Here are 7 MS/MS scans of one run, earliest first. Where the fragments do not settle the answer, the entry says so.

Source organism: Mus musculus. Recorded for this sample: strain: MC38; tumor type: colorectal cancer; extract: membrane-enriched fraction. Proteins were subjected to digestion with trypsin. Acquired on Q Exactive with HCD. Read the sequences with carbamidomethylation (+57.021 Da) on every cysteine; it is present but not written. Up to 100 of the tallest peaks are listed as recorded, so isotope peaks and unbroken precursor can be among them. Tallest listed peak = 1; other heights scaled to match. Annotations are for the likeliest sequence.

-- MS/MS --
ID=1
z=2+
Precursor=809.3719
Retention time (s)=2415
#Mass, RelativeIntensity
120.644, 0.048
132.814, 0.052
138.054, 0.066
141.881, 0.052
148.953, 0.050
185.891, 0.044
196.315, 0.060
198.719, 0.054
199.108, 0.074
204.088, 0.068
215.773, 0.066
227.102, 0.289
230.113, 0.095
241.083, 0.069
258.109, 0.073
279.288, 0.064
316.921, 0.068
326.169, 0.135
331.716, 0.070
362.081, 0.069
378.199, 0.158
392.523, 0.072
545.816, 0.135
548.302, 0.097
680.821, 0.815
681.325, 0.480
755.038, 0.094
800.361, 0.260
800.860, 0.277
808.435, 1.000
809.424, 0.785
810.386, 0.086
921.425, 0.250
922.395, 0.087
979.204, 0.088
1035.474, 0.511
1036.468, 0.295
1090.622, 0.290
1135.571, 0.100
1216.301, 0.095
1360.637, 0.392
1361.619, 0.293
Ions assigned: 378.199 = y(4), 548.302 = y(6) +AV, 921.425 = y(11), 1035.474 = y(12) +N, 1360.637 = y(15) +PEV, 680.821 = y(15)(2+), 258.109 = b(2) +QE, 241.083 = b(2)-NH3, 230.113 = a(2), 800.361 = prec-H2O(2+), 199.108 = int(EP-CO), 227.102 = int(EP), 326.169 = int(PEV), 681.325 = y(15)(2+) 13C, 800.860 = prec-H2O(2+) 13C
Putative peptide: QEPEVNGGSGDAVSSGK
Estimated confidence: good

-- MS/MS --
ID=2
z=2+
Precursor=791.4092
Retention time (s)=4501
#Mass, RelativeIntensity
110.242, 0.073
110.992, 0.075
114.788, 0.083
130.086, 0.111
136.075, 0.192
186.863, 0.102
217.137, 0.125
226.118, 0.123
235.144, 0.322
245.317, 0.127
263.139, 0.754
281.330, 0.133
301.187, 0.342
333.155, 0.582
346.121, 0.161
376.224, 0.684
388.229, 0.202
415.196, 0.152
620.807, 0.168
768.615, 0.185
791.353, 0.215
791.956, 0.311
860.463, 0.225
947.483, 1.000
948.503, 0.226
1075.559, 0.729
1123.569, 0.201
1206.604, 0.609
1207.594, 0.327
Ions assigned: 388.229 = y(3) +VNR, 860.463 = y(8), 947.483 = y(9) +S, 1075.559 = y(10) +Q, 1206.604 = y(11) +M, 263.139 = b(2) +VY, 376.224 = b(3) +L, 235.144 = a(2), 136.075 = Imm-Y
Putative peptide: VYLMQSSGQSIVNR
Estimated confidence: good

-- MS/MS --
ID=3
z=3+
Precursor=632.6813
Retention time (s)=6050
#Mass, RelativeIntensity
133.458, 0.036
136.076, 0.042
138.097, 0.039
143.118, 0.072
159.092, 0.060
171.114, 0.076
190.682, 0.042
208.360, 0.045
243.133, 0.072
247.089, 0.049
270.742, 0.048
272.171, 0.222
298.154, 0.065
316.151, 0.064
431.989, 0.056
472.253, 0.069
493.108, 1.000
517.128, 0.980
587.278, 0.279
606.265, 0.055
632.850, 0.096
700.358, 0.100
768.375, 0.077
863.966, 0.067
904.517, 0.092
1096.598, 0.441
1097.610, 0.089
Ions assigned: 272.171 = y(2) +PR, 472.253 = y(4) +AE, 587.278 = y(5) +D, 700.358 = y(6) +I, 1096.598 = y(10), 171.114 = b(2) +VA, 143.118 = a(2), 316.151 = int(SDI), 159.092 = Imm-W, 1097.610 = y(10) 13C
Putative peptide: VASDIWKPVLSIDAEPR
Estimated confidence: good

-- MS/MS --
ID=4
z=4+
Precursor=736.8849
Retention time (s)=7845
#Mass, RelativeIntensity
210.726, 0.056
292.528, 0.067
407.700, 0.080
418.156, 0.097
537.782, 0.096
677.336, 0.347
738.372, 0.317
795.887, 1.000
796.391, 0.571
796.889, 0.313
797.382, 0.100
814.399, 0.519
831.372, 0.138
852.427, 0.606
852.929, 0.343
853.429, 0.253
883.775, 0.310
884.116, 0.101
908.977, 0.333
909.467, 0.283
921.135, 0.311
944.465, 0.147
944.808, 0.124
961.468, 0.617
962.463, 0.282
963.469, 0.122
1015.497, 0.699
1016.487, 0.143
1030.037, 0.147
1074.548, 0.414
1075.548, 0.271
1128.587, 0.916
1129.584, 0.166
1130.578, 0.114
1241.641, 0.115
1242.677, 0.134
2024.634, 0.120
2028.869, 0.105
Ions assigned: 677.336 = y(6), 814.399 = y(7) +H, 407.700 = y(7)(2+), 961.468 = y(8) +F, 1074.548 = y(9) +I, 537.782 = y(9)(2+), 795.887 = y(14)(2+), 852.427 = y(15)(2+) +I, 908.977 = y(16)(2+) +I, 1030.037 = y(18)(2+) +EI, 944.465 = y(25)(3+), 1015.497 = b(9), 1128.587 = b(10) +I, 1241.641 = b(11) +I, 418.156 = int(DSTN), 796.391 = y(14)(2+) 13C, 796.889 = y(14)(2+) 13C2, 852.929 = y(15)(2+) 13C, 853.429 = y(15)(2+) 13C2, 962.463 = y(8) 13C, 963.469 = y(8) 13C2, 1075.548 = y(9) 13C, 1129.584 = b(10) 13C, 1130.578 = b(10) 13C2
Putative peptide: LALSEEDKEIIIDSTNVIFHCAATVR
Estimated confidence: good

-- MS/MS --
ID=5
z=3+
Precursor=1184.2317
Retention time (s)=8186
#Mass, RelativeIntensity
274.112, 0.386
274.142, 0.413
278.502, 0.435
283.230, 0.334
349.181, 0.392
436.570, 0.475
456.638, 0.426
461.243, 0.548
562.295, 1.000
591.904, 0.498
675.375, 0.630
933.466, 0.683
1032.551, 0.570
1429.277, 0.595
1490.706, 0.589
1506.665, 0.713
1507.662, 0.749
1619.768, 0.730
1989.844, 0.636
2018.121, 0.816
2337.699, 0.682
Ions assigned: 461.243 = y(4), 562.295 = y(5) +T, 675.375 = y(6) +L, 933.466 = y(8) +EE, 1032.551 = y(9) +V, 1506.665 = y(13), 1619.768 = y(14) +L, 1490.706 = b(12), 1507.662 = y(13) 13C
Putative peptide: DYRPIPELDVYEAEGLALDDEDVEELTASQR
Estimated confidence: good

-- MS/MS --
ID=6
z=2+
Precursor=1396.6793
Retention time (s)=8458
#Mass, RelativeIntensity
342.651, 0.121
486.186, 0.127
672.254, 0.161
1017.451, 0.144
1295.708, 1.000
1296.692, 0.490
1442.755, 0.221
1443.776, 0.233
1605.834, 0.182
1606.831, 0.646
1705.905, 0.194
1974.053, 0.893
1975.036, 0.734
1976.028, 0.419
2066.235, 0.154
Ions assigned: 1295.708 = y(12), 1442.755 = y(13) +F, 1605.834 = y(14) +Y, 1974.053 = y(18), 486.186 = b(5)-H2O, 672.254 = b(6)-H2O
Putative peptide: SEASEWEPTAVYFPLVLDDVNPSAR
Estimated confidence: tentative

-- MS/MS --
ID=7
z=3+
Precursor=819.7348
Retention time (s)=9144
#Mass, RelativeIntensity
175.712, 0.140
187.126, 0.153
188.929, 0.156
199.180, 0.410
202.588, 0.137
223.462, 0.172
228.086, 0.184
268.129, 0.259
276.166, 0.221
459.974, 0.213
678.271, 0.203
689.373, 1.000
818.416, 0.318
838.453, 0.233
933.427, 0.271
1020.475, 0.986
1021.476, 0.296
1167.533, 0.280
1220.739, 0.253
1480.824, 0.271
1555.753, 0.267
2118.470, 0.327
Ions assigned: 276.166 = y(2) +TR, 689.373 = y(6), 1020.475 = y(9) +SDE, 1167.533 = y(10) +F, 199.180 = a(2), 1021.476 = y(9) 13C
Putative peptide: LIESLSQMLSMGFSDEGGWLTR
Estimated confidence: tentative